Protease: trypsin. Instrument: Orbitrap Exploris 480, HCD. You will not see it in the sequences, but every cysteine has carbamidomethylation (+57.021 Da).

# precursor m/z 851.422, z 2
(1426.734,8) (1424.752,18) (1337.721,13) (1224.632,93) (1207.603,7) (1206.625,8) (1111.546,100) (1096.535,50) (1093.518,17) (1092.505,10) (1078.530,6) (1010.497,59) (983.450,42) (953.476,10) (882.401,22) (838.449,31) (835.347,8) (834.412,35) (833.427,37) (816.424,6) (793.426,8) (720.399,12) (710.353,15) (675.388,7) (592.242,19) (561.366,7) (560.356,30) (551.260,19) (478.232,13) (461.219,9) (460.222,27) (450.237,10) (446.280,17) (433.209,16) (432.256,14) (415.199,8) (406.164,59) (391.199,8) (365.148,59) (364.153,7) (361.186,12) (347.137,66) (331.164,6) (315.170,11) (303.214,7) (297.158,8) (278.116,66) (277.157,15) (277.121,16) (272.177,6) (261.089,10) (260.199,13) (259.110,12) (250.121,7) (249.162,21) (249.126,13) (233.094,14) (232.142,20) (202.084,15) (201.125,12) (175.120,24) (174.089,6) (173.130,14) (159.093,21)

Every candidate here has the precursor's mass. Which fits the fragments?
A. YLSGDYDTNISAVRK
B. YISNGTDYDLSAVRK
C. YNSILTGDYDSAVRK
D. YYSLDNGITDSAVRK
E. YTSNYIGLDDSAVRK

C: YNSILTGDYDSAVRK.

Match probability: 90%
Labelled peaks: [(173.130, "int SI-CO"), (174.089, "int NS-CO"), (201.125, "int SI"), (202.084, "int NS"), (250.121, "a2"), (261.089, "b2-NH3"), (278.116, "b2"), (297.158, "int NSI-H2O"), (303.214, "y2"), (315.170, "int NSI"), (347.137, "b3-H2O"), (365.148, "b3"), (450.237, "a4"), (460.222, "b4-H2O"), (478.232, "b4"), (560.356, "y5"), (675.388, "y6"), (838.449, "y7"), (953.476, "y8"), (1010.497, "y9"), (1111.546, "y10"), (1206.625, "y11-H2O"), (1207.603, "y11-NH3"), (1224.632, "y11"), (1337.721, "y12"), (1424.752, "y13")]